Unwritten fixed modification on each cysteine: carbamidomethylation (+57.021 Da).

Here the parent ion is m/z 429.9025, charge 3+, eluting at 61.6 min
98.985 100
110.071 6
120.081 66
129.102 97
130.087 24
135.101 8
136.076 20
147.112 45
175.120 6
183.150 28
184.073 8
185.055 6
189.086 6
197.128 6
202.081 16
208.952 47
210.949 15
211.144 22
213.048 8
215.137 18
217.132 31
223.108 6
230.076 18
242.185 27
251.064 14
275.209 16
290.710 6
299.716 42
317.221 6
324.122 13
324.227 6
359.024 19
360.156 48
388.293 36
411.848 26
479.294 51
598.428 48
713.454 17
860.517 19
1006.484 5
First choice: NDTPFDPILKK
Match confidence: 99%
Chemical formula: C59H94N14O18 | Mass error: -1.1 ppm | Backbone bonds with an ion: 8 of 10 | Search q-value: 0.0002 | Source protein: N-terminal acetyltransferase A complex subunit NAT1 (NAT1, P12945) | Protein positions: 761-771 | Observed mass: 1286.686 Da | Order not shown by the fragments: N1-D2, P7-I8
Fragment assignments: 147.112: y1; 275.209: y2; 388.293: y3; 598.428: y5; 299.716: y5++; 713.454: y6; 860.517: y7; 479.294: y8++; 230.076: b2; 129.102: y1-H2O; 130.087: y1-NH3; 213.048: b2-NH3; 202.081: a2; 183.150: internal PI-CO; 211.144: internal PI; 242.185: internal LK; 324.227: internal PIL; 360.156: internal PFD; 120.081: immonium F

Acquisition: The sample under study is from Saccharomyces cerevisiae. Yeast tryptic digest (200 ng) spiked with six protein digests; reduced, iodoacetamide-alkylated, trypsin digested; 110 min C18 nanoLC gradient on Easy-nLC 1000; Q Exactive DDA top-10 HCD, profile mode. The enzyme used for digestion was trypsin. Mass spectrometer Q Exactive, fragmentation HCD.